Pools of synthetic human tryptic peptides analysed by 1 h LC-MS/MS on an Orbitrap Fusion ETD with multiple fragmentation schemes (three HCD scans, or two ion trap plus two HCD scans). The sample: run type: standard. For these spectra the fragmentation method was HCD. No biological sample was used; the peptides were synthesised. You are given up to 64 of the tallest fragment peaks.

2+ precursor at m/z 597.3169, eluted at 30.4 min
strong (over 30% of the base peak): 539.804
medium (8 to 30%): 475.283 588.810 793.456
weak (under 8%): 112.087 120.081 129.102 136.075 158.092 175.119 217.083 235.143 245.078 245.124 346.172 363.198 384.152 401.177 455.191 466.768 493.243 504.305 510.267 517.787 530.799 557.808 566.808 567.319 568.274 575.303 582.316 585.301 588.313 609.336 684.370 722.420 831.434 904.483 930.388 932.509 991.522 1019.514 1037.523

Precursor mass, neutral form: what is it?
Using (m/z − 1.00728) × 2, the mass is 1192.619 Da.

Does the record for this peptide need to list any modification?
The answer is no.

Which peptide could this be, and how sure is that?
DERALVFTSR, probability 99%

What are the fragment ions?
175.119: y1
363.198: y3
510.267: y4
609.336: y5
722.420: y6
793.456: y7
475.283: y8++
539.804: y9++
245.078: b2
401.177: b3
585.301: b5
684.370: b6
831.434: b7
1019.514: b9
158.092: y1-NH3
245.124: y2-NH3
346.172: y3-NH3
493.243: y4-NH3
466.768: y8-NH3++
530.799: y9-H2O++
384.152: b3-NH3
455.191: b4-NH3
568.274: b5-NH3
217.083: a2
991.522: a9
588.313: prec-H2O++
588.810: prec-NH3++
112.087: immonium R-NH3
120.081: immonium F

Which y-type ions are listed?
y1, y3, y4, y5, y6, y7, y8 and y9.